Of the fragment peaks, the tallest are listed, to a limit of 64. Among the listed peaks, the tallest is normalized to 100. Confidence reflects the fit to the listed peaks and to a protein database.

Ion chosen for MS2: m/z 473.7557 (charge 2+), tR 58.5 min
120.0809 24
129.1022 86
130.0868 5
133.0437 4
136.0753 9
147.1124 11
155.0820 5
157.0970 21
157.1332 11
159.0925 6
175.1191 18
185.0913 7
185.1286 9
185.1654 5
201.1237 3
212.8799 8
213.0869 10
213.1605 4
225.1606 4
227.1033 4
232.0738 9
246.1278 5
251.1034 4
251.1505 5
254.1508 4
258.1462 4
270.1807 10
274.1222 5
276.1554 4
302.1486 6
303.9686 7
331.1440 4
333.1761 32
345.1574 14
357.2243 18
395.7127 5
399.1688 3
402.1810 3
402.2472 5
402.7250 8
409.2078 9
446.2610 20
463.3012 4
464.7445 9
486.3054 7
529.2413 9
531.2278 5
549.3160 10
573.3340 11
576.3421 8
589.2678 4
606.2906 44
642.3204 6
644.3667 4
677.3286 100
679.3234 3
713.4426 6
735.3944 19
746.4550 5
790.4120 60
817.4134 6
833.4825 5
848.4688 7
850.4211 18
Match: GVIAC[Carbamidomethyl]IGEK
Posterior probability: 99%
Chemical formula: C40H71N11O13S
Calculated monoisotopic mass: 945.4954 Da
Precursor mass error: +1.6 ppm
Source protein: Triosephosphate isomerase (TPI1, P60174)
Protein's organism: Homo sapiens
Neutral mass: 945.497 Da
Stretches of unproven order: G1-V2
Identified fragments:
m/z 677.3286: y6
m/z 129.1022: a2
m/z 790.4120: y7
m/z 606.2906: y5
m/z 333.1761: y3
m/z 157.0970: b2
m/z 446.2610: y4
m/z 345.1574: int(IAC[Carbamidomethyl])
m/z 147.1124: y1
m/z 157.1332: int(IA-CO)
m/z 270.1807: b3
m/z 185.1286: int(IA)
m/z 232.0738: int(AC[Carbamidomethyl])
m/z 464.7445: precursor-H2O++
m/z 246.1278: int(C[Carbamidomethyl]I-CO)
m/z 274.1222: int(C[Carbamidomethyl]I)
m/z 185.1654: int(VI-CO)
m/z 130.0868: y1-NH3
m/z 395.7127: y7++
m/z 133.0437: immonium C(cam)
m/z 331.1440: int(C[Carbamidomethyl]IG)
m/z 213.1605: int(VI)
m/z 276.1554: y2
m/z 258.1462: y2-H2O
m/z 589.2678: y5-NH3
m/z 402.1810: int(AC[Carbamidomethyl]IG)

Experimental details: Taxonomy: Homo sapiens. Recorded for this sample: run type: blank. The proteins were cleaved with trypsin. Data were collected with HCD fragmentation on Q Exactive HF.